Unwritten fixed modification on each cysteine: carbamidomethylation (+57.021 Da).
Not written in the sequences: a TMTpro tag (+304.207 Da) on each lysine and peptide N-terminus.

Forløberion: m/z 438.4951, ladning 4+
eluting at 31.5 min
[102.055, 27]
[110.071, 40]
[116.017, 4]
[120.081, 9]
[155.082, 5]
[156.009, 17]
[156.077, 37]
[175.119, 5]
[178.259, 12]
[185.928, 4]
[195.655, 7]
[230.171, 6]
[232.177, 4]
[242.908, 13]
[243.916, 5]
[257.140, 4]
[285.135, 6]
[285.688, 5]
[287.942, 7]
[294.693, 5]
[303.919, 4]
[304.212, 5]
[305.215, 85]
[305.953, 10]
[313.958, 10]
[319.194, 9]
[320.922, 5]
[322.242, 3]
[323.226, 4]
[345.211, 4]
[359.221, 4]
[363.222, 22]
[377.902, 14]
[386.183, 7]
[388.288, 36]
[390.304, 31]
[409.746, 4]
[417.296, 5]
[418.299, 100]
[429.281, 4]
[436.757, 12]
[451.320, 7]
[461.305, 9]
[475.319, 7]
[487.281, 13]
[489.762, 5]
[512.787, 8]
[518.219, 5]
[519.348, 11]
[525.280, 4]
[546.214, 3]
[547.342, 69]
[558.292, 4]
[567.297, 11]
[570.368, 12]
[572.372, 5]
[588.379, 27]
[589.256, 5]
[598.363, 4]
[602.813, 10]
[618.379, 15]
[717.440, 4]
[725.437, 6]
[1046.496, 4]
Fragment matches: immonium E = 102.06; immonium H = 110.07; immonium F = 120.08; y(1) = 156.08; int. FH-CO = 257.14; int. FH = 285.14; y(2)^2 = 294.69; intact tag = 305.22; y(3)^2 = 363.22; int. TFH = 386.18; a(1) = 390.30; b(1) = 418.30; y(4)^2 = 436.76; y(5)^2 = 487.28; a(2) = 519.35; int. CTFH = 546.21; b(2) = 547.34; y(6)-H2O^2 = 558.29; y(6)^2 = 567.30; y(2)-H2O = 570.37; y(2) = 588.38; y(7)^2 = 602.81; b(3) = 618.38; int. FHK = 717.44; y(3) = 725.44
Peptide call: LEACTFHKH, probability 0.99
Modifications: only the fixed ones | Calculated monoisotopic mass: 1749.9482 Da | Precursor error: +1.8 ppm | Intensity explained: 67% | Bond coverage: 8 of 8 | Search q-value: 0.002

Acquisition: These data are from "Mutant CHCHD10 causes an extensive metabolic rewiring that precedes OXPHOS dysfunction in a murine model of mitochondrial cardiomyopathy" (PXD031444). The sample analysed here came from Mus musculus. Proteins were cut into peptides with trypsin. Fragmentation was carried out by HCD, with Orbitrap Fusion Lumos as the instrument.